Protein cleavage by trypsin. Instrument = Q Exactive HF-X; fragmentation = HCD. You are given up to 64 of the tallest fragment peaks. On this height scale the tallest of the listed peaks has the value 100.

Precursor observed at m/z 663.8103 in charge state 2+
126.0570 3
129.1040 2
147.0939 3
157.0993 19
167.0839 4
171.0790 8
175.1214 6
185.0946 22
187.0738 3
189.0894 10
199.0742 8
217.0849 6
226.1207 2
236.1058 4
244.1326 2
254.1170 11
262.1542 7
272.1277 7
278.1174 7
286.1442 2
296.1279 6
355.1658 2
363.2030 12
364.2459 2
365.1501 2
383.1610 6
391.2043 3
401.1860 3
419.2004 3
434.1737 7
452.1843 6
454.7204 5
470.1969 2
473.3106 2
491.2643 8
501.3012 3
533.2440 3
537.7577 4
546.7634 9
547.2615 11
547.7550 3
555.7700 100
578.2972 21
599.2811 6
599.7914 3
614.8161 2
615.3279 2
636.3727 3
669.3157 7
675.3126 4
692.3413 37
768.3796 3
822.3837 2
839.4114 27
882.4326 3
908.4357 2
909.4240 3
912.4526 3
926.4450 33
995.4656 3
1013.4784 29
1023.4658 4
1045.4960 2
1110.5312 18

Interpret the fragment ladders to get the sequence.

The precursor's neutral mass is 1325.606 Da, given m/z 663.8103 and charge 2+.

y-ion series, C-terminus onward, starting at 19.018 (water plus a proton):
y1 175.1214: +156.1036 = R
y2 262.1542: +87.0328 = S
y3 363.2030: +101.0488 = T
y4 491.2643: +128.0613 = Q
y5 578.2972: +87.0329 = S
y6 692.3413: +114.0441 = N
y7 839.4114: +147.0701 = F
y8 926.4450: +87.0336 = S
y9 1013.4784: +87.0334 = S
y10 1110.5312: +97.0528 = P
The whole peptide (MH+) lies 216.08 above the last y ion, matching a gap consistent with D + T, or E + S

Putting the steps together: (216.08 Da)PSSFNSQTSR. This is not a full sequence.

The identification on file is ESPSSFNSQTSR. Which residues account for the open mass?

ES weighs 216.075, for the gap of 216.08.
Its calculated mass is 1325.585 Da, and the precursor gives 1325.606.

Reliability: 99%
Peaks accounted for: 157.0993 int. SP-CO, 167.0839 int. SP-H2O, 175.1214 y1, 185.0946 int. SP, 189.0894 a2, 199.0742 b2-H2O, 217.0849 b2, 254.1170 int. SPS-H2O, 262.1542 y2, 272.1277 int. SPS, 286.1442 a3, 296.1279 b3-H2O, 363.2030 y3, 383.1610 b4-H2O, 419.2004 int. PSSF, 454.7204 y8-H2O²⁺, 470.1969 b5-H2O, 491.2643 y4, 533.2440 int. PSSFN, 546.7634 y10-H2O²⁺, 547.2615 y10-NH3²⁺, 555.7700 y10²⁺, 578.2972 y5, 599.2811 y11²⁺, 675.3126 y6-NH3, 692.3413 y6, 822.3837 y7-NH3, 839.4114 y7, 908.4357 y8-H2O, 909.4240 y8-NH3, 926.4450 y8, 995.4656 y9-H2O, 1013.4784 y9, 1110.5312 y10